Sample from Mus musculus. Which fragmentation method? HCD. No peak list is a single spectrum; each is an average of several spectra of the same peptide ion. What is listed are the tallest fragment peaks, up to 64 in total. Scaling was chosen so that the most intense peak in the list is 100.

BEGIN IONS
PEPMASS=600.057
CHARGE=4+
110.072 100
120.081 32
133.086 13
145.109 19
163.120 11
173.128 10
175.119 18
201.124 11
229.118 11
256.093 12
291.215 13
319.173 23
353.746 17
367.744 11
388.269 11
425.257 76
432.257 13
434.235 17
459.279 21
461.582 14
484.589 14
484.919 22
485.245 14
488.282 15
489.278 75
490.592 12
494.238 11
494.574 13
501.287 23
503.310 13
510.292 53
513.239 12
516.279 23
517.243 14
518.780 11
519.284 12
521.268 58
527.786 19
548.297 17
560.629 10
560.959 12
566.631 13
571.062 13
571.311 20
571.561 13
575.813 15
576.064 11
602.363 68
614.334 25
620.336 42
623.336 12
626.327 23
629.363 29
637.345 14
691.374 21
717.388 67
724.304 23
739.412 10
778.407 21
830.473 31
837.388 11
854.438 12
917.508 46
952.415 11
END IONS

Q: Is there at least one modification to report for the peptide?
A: Yes, the peptide carries an iTRAQ 4-plex tag on the N-terminus, an iTRAQ 4-plex tag on K2 and phosphorylation on S7.

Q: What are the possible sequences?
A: [iTRAQ4plex]-LK[iTRAQ4plex]GFDTS[Phospho]PEHSLDLGISGR
Assignment confidence: 0.85
Close rivals: [iTRAQ4plex]-LK[iTRAQ4plex]GFDT[Phospho]SPEHSLDLGISGR (0.15)
The site of the modification is ambiguous.

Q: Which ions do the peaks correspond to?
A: imm(H) 110.07; imm(F) 120.08; whole tag 145.11; int. SL-CO 173.13; y1 175.12; int. SL 201.12; int. LD 229.12; y3 319.17; b4++ 367.74; b5++ 425.26; y4 432.26; y5 489.28; b10+++ 494.24; b10+++ M+1 494.57; b7-H3PO4++ 510.29; y10-H2O++ 518.78; y10-H2O++ M+1 519.28; y10++ 527.79; y6 602.36; b9-H3PO4++ 623.34; y7 717.39; y8 830.47; y9 917.51

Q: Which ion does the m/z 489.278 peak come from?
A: For m/z 489.278, the assignment is y5: the last 5 residues (GISGR), charge 1+.

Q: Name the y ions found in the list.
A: y1, y3, y4, y5, y6, y7, y8, y9 and y10.